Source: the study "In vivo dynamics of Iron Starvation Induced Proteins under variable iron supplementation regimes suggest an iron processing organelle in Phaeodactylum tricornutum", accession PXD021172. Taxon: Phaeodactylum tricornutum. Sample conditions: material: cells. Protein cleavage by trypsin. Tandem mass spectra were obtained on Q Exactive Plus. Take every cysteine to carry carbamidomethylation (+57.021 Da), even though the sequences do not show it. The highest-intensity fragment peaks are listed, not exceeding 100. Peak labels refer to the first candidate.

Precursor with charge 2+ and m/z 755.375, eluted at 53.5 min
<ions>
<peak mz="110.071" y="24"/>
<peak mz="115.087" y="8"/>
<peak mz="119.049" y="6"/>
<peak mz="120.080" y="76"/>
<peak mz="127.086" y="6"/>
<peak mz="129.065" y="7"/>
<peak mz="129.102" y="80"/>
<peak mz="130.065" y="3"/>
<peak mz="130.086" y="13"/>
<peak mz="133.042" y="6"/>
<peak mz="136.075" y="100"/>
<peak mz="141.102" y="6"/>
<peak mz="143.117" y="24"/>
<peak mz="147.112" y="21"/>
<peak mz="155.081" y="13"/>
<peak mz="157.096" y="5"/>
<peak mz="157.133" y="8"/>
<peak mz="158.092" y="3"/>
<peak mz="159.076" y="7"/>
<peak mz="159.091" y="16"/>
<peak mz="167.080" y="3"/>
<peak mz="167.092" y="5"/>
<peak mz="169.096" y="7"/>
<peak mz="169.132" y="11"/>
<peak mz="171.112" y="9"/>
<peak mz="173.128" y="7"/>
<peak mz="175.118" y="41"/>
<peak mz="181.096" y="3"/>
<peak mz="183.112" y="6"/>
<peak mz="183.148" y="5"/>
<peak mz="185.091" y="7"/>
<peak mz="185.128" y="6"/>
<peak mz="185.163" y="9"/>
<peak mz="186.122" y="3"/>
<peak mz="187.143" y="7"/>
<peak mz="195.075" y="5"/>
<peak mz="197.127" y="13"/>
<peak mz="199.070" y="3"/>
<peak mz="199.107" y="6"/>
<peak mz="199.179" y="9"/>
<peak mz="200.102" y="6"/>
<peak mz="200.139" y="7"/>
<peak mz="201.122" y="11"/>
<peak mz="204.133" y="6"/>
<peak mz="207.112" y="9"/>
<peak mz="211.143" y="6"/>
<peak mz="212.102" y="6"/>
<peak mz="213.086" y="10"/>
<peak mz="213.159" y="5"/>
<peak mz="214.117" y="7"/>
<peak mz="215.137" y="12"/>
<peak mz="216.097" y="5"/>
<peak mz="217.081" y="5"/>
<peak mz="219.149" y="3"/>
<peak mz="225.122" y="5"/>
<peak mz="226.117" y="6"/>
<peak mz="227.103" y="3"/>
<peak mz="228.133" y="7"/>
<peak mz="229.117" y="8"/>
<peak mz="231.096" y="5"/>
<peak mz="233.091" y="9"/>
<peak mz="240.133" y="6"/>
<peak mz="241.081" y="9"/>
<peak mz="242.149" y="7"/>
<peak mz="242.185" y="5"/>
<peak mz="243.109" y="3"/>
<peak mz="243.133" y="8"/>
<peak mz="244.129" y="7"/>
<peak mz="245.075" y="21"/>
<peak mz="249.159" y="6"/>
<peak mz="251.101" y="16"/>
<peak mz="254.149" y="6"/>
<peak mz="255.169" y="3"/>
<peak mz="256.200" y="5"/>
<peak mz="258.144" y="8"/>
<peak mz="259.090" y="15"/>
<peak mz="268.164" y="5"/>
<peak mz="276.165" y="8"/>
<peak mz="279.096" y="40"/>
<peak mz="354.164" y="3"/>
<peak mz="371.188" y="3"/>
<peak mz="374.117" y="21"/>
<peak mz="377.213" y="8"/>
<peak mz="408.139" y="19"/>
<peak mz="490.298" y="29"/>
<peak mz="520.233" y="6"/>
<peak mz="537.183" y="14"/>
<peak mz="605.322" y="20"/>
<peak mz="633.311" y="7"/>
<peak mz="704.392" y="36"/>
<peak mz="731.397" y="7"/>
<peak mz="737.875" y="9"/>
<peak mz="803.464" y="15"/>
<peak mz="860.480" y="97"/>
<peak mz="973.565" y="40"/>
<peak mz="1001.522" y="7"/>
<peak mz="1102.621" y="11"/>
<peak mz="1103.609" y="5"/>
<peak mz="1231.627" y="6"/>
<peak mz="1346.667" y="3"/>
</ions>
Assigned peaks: 175.118 [y1], 276.165 [y2], 377.213 [y3], 490.298 [y4], 605.322 [y5], 704.392 [y6], 803.464 [y7], 860.480 [y8], 973.565 [y9], 1102.621 [y10], 1346.667 [y12], 279.096 [b2], 408.139 [b3], 537.183 [b4], 158.092 [y1-NH3], 251.101 [a2], 371.188 [internal GVVD], 374.117 [internal DEE], 136.075 [imm Y]
ID: YDEELGVVDITTR
ID confidence: 99%
Theoretical neutral mass: 1508.7359 Da; Matched intensity: 41%; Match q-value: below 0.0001; Organism: Phaeodactylum tricornutum; Order not shown by the fragments: none